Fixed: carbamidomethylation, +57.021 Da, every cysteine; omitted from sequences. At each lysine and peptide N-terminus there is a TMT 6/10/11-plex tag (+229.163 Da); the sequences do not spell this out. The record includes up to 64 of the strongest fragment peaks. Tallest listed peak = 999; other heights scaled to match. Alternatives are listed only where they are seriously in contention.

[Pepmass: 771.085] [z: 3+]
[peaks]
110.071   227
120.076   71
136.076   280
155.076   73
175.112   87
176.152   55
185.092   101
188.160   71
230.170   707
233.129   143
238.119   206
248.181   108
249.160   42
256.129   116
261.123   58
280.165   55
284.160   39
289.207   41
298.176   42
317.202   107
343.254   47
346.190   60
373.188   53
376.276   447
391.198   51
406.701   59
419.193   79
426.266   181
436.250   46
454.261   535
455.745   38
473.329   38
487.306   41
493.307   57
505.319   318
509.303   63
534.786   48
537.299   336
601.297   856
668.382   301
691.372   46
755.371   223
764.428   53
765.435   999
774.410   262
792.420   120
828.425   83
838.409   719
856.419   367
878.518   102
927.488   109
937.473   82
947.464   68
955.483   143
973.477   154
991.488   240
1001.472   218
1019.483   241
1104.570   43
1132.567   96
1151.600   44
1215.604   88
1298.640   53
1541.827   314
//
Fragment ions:
mz,ion
110.071,immonium H
136.076,immonium Y
230.170,cleaved tag
233.129,internal PY-CO
238.119,internal PGT-H2O
256.129,internal PGT
261.123,internal PY
289.207,a1
317.202,b1
376.276,y1
419.193,internal PGTY
426.266,a2
436.250,b2-H2O
454.261,b2
487.306,y2-H2O
505.319,y2
537.299,b3-CH4SO
601.297,b3
668.382,y3
691.372,b5-CH4SO
755.371,b5
765.435,y4
792.420,b6-CH4SO
828.425,a6
838.409,b6-H2O
856.419,b6
878.518,y5
955.483,b7-CH4SO
991.488,a7
1001.472,b7-H2O
1019.483,b7
1104.570,a8
1132.567,b8
1215.604,b9-H2O
Top hit: SHM(ox)PGTYLTTVIPYEK
Chance of being right: 99%
Runners-up: none found
PTMs: oxidation on M3
Explained intensity: 79%
Protein match: Fasciculation and elongation protein zeta-2 (FEZ2, Q9UHY8)
Protein positions: 296-311
Neutral mass: 2310.233 Da
Order not fixed by the main ion series: P4-G5, T9-V11

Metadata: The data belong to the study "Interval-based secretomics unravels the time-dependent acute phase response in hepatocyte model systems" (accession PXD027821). The biological material was derived from Homo sapiens. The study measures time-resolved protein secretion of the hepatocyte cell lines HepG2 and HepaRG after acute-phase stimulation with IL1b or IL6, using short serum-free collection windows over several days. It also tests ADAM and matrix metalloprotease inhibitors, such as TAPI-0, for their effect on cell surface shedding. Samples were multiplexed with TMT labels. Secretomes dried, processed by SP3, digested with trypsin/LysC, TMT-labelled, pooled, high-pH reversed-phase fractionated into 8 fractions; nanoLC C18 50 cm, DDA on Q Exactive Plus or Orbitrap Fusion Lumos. Recorded for this sample: material: secretome (cell culture supernatant). Protein digestion was performed with trypsin.